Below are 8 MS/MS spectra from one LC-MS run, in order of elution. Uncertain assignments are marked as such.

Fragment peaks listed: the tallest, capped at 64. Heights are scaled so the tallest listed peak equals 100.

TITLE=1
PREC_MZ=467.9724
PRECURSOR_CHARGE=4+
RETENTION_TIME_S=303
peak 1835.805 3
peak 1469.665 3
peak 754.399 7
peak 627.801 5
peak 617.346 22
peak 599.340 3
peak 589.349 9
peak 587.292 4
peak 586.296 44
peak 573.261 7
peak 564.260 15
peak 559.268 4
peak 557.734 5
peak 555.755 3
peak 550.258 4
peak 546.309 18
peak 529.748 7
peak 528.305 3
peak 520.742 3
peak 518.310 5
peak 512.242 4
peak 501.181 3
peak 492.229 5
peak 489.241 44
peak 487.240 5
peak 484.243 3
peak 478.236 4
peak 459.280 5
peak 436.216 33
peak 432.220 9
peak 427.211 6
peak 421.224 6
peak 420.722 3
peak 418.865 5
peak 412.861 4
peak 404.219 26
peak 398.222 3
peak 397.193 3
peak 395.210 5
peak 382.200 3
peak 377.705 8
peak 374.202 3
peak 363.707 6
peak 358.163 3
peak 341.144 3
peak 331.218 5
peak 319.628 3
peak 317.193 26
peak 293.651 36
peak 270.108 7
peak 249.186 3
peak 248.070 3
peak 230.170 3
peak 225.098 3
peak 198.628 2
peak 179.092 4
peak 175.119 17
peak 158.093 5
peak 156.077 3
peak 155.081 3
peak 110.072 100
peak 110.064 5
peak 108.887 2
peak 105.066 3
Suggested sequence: [TMT6plex]-TQSAHSC[Carbamidomethyl]GSHPGDAAR isolated at M+1
Chance of being right: 0.99
Other contenders: -
Modified residues: a TMT 6/10/11-plex tag on the N-terminus and carbamidomethylation on C7
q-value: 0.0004
Protein: TOG array regulator of axonemal microtubules 1 (FAM179B, A0A8V0YZJ4)
Residues: 512-527
Labelled peaks:
175.119 y1
317.193 y3
432.220 y4
489.241 y5
586.296 y6
293.651 y6²⁺
557.734 y11²⁺
331.218 b1
459.280 b2
546.309 b3
617.346 b4
754.399 b5
377.705 b5²⁺
421.224 b6²⁺
529.748 b8²⁺
573.261 b9²⁺
158.093 y1-NH3
599.340 b4-H2O
492.229 b7-H2O²⁺
520.742 b8-H2O²⁺
564.260 b9-H2O²⁺
518.310 a3
589.349 a4
155.081 PG internal
225.098 HS internal
248.070 SC[Carbamidomethyl] internal
270.108 PGD internal
341.144 PGDA internal
110.072 H immonium
230.170 cleaved tag

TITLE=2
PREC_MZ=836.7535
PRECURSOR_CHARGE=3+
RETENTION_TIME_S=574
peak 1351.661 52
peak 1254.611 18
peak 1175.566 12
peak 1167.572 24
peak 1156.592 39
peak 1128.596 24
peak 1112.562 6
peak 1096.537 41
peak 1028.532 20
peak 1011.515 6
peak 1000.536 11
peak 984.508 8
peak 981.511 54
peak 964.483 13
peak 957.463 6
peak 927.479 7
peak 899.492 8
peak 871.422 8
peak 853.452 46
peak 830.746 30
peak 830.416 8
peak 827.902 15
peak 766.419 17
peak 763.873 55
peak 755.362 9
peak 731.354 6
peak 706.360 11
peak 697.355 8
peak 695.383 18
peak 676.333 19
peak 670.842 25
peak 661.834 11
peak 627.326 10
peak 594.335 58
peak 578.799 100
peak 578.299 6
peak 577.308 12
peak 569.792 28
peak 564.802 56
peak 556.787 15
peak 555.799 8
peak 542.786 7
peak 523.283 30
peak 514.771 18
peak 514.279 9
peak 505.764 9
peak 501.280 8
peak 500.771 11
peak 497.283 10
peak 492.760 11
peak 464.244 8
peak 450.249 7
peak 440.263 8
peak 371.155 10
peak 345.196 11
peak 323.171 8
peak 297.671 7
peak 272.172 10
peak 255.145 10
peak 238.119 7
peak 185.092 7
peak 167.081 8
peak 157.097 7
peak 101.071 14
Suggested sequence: [TMT6plex]-DRPSGGGATQPSAN[Deamidated]QSATPGPAPR isolated at M+1
Chance of being right: 0.90
Other contenders: -
Modified residues: a TMT 6/10/11-plex tag on the N-terminus and deamidation on N14
Protein: Apoptotic chromatin condensation inducer 1 (ACIN1, A0A8V0XM45)
Residues: 941-964
Labelled peaks:
272.172 y2
440.263 y4
497.283 y5
594.335 y6
297.671 y6²⁺
695.383 y7
766.419 y8
853.452 y9
981.511 y10
1096.537 y11
1167.572 y12
1254.611 y13
1351.661 y14
676.333 y14²⁺
345.196 b1
927.479 b8
464.244 b8²⁺
1028.532 b9
514.771 b9²⁺
1156.592 b10
578.799 b10²⁺
627.326 b11²⁺
670.842 b12²⁺
706.360 b13²⁺
763.873 b14²⁺
827.902 b15²⁺
871.422 b16²⁺
957.463 b18²⁺
255.145 y2-NH3
577.308 y6-NH3
964.483 y10-NH3
731.354 y15-H2O²⁺
505.764 b9-H2O²⁺
569.792 b10-H2O²⁺
661.834 b12-H2O²⁺
697.355 b13-H2O²⁺
755.362 b14-NH3²⁺
899.492 a8
1000.536 a9
1128.596 a10
830.416 p-H2O³⁺
830.746 p-NH3³⁺
157.097 PS-CO internal
167.081 PS-H2O internal
185.092 PS internal
323.171 PGPA internal
371.155 PSAN[Deamidated] internal
101.071 Q immonium

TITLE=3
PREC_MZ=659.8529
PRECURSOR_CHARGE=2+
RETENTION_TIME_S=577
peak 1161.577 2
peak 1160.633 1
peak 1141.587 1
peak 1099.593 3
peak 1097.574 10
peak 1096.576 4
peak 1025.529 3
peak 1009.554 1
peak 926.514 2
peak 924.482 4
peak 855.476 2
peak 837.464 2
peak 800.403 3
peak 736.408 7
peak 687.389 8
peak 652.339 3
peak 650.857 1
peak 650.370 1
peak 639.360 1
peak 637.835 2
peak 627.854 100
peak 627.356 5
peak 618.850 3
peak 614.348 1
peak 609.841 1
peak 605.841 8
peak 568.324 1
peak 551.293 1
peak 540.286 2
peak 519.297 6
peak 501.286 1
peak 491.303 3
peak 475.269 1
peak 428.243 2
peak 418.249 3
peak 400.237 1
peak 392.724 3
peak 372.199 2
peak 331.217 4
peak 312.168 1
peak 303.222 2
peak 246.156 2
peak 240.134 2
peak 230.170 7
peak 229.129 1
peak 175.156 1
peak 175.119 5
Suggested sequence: [TMT6plex]-TSTPAPAAM[Oxidation]AR
Chance of being right: 0.99
Other contenders: -
Modified residues: a TMT 6/10/11-plex tag on the N-terminus and oxidation on M9
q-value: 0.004
Protein: Nuclear pore complex protein Nup214 (NUP214, A0A8V1AHN3)
Residues: 632-642
Labelled peaks:
175.119 y1
246.156 y2
800.403 y8
331.217 b1
418.249 b2
519.297 b3
687.389 b5
855.476 b7
926.514 b8
229.129 y2-NH3
639.360 y7-CH4SO
736.408 y8-CH4SO
924.482 y10-CH4SO
400.237 b2-H2O
501.286 b3-H2O
837.464 b7-H2O
1009.554 b9-CH4SO
303.222 a1
491.303 a3
627.854 p-CH4SO²⁺
230.170 cleaved tag

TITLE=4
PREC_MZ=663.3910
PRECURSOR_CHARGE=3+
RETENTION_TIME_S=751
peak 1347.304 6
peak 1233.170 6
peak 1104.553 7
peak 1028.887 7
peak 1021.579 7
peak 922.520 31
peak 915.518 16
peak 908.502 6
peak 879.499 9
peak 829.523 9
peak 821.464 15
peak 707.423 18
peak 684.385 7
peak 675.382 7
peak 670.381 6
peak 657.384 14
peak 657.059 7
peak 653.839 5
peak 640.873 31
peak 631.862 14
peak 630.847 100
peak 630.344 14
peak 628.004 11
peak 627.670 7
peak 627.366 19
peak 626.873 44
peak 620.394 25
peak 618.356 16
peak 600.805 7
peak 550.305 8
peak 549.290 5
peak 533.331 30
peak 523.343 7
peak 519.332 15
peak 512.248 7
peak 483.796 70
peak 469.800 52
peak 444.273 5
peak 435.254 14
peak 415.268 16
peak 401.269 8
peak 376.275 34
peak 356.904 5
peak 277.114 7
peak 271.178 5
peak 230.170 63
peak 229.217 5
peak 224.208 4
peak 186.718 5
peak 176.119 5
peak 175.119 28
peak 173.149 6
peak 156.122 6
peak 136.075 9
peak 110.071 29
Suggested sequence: [TMT6plex]-K[TMT6plex]GGQHVTNSPFK[TMT6plex] isolated at M+1
Chance of being right: 0.90
Other contenders: -
Modified residues: a TMT 6/10/11-plex tag on the N-terminus, a TMT 6/10/11-plex tag on K1 and a TMT 6/10/11-plex tag on K12
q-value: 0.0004
Protein: CgABP260 (Q90WF0)
Residues: 1960-1971
Labelled peaks:
376.275 y1
523.343 y2
620.394 y3
707.423 y4
821.464 y5
922.520 y6
1021.579 y7
829.523 b4
415.268 b4²⁺
483.796 b5²⁺
533.331 b6²⁺
640.873 b8²⁺
684.385 b9²⁺
631.862 b8-H2O²⁺
675.382 b9-H2O²⁺
657.059 p-H2O³⁺
657.384 p-NH3³⁺
110.071 H immonium
230.170 cleaved tag

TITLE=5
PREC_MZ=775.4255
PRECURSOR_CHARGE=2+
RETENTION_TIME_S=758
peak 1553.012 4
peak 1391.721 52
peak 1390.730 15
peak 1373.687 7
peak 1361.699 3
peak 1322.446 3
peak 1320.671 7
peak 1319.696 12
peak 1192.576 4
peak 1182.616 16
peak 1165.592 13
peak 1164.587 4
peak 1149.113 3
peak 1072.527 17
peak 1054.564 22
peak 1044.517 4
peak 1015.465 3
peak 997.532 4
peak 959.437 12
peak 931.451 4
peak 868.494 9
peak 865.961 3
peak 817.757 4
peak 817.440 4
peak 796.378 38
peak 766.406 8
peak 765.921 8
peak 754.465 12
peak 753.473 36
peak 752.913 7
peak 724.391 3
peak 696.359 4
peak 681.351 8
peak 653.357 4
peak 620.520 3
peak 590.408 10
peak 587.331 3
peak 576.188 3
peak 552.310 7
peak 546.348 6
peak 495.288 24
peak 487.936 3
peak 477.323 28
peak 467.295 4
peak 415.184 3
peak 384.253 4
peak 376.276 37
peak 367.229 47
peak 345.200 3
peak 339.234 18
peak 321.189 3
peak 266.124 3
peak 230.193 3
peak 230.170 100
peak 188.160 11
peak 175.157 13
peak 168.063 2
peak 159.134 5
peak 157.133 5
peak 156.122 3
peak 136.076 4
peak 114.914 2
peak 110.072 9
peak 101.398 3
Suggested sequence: [TMT6plex]-HQGEDYITK[TMT6plex] isolated at M+1
Chance of being right: 0.99
Other contenders: -
Modified residues: a TMT 6/10/11-plex tag on the N-terminus and a TMT 6/10/11-plex tag on K9
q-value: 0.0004
Protein: Tyrosine-protein kinase BAZ1B (BAZ1B, A0A8V1AMK9)
Residues: 1121-1129
Labelled peaks:
376.276 y1
477.323 y2
590.408 y3
753.473 y4
868.494 y5
997.532 y6
1054.564 y7
1182.616 y8
367.229 b1
495.288 b2
552.310 b3
681.351 b4
796.378 b5
959.437 b6
1072.527 b7
1165.592 y8-NH3
339.234 a1
467.295 a2
653.357 a4
931.451 a6
765.921 p-H2O²⁺
766.406 p-NH3²⁺
110.072 H immonium
136.076 Y immonium
230.170 cleaved tag

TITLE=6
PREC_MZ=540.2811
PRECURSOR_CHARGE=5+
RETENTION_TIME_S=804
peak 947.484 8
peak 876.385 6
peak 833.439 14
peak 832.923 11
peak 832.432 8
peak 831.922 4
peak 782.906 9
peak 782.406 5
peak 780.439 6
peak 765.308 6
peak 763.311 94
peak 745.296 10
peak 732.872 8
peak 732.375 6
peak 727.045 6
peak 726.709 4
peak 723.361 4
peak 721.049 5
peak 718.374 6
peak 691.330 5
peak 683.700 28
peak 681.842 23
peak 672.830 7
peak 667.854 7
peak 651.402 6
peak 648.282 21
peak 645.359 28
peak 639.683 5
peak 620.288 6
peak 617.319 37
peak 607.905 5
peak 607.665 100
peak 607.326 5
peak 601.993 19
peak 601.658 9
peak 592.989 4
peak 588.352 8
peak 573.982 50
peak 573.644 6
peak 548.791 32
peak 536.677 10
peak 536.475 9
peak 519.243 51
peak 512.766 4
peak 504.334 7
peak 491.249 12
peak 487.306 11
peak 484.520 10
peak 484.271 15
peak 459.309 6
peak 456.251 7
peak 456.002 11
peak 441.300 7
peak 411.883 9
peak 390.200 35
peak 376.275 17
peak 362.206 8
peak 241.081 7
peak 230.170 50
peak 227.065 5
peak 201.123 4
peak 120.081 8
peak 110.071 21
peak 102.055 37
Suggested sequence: [TMT6plex]-C[Carbamidomethyl]EEDITK[TMT6plex]EHC[Carbamidomethyl]REFQK[TMT6plex] isolated at M+1
Chance of being right: 0.99
Other contenders: -
Modified residues: a TMT 6/10/11-plex tag on the N-terminus, carbamidomethylation on C1, a TMT 6/10/11-plex tag on K7, carbamidomethylation on C10 and a TMT 6/10/11-plex tag on K15
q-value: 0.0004
Protein: Ovoinhibitor (SPINK5, P10184)
Residues: 458-472
Labelled peaks:
376.275 y1
504.334 y2
651.402 y3
780.439 y4
548.791 y6²⁺
617.319 y7²⁺
411.883 y7³⁺
681.842 y8²⁺
573.982 y9³⁺
607.665 y10³⁺
645.359 y11³⁺
683.700 y12³⁺
726.709 y13³⁺
390.200 b1
519.243 b2
648.282 b3
763.311 b4
667.854 b7²⁺
732.375 b8²⁺
487.306 y2-NH3
672.830 y8-H2O²⁺
745.296 b4-H2O
362.206 a1
491.249 a2
620.288 a3
536.475 p-H2O⁵⁺
536.677 p-NH3⁵⁺
441.300 TK[TMT6plex]-H2O internal
459.309 TK[TMT6plex] internal
588.352 TK[TMT6plex]E internal
102.055 E immonium
110.071 H immonium
120.081 F immonium
230.170 cleaved tag
727.045 y13³⁺+i
732.872 b8²⁺+i

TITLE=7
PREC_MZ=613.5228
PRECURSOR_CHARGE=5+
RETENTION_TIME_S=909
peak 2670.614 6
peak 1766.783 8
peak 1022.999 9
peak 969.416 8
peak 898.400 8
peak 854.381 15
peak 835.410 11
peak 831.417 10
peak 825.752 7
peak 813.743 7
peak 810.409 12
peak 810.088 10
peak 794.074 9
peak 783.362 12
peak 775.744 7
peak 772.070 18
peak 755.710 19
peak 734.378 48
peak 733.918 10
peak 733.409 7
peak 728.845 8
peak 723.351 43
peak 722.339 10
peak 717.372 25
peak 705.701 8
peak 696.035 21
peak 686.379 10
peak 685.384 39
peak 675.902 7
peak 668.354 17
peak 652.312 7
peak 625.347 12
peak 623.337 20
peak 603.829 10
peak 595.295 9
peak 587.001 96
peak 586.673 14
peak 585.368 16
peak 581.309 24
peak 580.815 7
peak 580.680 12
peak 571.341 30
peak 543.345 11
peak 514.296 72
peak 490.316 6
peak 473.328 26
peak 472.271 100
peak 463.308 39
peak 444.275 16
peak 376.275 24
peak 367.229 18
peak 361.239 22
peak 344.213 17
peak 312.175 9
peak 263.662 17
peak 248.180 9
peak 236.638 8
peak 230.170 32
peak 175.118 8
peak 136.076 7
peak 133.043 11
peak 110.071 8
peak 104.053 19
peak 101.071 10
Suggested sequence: [TMT6plex]-GGQVNLDM[Oxidation]EDHRDEEYVK[TMT6plex]PK[TMT6plex] isolated at M+1
Chance of being right: 0.98
Other contenders: -
Modified residues: a TMT 6/10/11-plex tag on the N-terminus, oxidation on M8, a TMT 6/10/11-plex tag on K18 and a TMT 6/10/11-plex tag on K20
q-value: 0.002
Protein: NSFL1 cofactor p47 (NSFL1C, Q5ZK10)
Residues: 227-246
Labelled peaks:
376.275 y1
473.328 y2
675.902 y7²⁺
733.409 y8²⁺
587.001 y10³⁺
625.347 y11³⁺
668.354 y12³⁺
717.372 y13³⁺
755.710 y14³⁺
831.417 y16³⁺
344.213 b2
472.271 b3
571.341 b4
685.384 b5
444.275 a3
543.345 a4
101.071 Q immonium
104.053 M immonium
110.071 H immonium
136.076 Y immonium
230.170 cleaved tag

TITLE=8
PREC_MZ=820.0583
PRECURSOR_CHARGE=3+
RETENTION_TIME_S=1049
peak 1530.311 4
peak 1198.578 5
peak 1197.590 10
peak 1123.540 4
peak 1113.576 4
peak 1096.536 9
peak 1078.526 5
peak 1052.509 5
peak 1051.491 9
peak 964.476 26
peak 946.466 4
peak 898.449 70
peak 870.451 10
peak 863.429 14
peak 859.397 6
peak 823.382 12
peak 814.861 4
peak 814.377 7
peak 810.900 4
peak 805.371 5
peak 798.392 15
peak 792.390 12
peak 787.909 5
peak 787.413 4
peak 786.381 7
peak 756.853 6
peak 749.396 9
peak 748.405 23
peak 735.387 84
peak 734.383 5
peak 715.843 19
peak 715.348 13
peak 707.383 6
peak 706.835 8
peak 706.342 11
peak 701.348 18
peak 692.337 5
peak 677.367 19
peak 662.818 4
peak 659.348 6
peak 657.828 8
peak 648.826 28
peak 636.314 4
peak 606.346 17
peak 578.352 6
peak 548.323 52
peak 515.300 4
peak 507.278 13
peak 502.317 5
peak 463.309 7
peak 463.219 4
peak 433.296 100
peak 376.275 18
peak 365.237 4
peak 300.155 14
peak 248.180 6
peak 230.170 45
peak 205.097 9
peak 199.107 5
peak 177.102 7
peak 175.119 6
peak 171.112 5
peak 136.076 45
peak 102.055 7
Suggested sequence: [TMT6plex]-YNVEYPTM[Oxidation]YSTDAEN[Deamidated]GK[TMT6plex] isolated at M+1
Chance of being right: 0.65
Other contenders: -
Labelled peaks:
376.275 y1
433.296 y2
548.323 y3
677.367 y4
748.405 y5
863.429 y6
964.476 y7
507.278 b2
606.346 b3
735.387 b4
898.449 b5
946.466 y7-H2O
365.237 a1
578.352 a3
870.451 a5
798.392 p-CH4SO³⁺
171.112 PT-CO internal
199.107 PT internal
102.055 E immonium
136.076 Y immonium
230.170 cleaved tag

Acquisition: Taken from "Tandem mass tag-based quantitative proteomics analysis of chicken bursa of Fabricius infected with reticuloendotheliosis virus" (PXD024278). Sample source (organism): Gallus gallus. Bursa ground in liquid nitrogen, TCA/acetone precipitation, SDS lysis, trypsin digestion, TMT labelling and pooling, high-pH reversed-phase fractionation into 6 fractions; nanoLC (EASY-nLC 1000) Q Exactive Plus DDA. Recorded for this sample: strain: specific-pathogen-free chicken; material: bursa of Fabricius; fraction: 5. Protein cleavage by trypsin. These are HCD spectra acquired on Q Exactive Plus.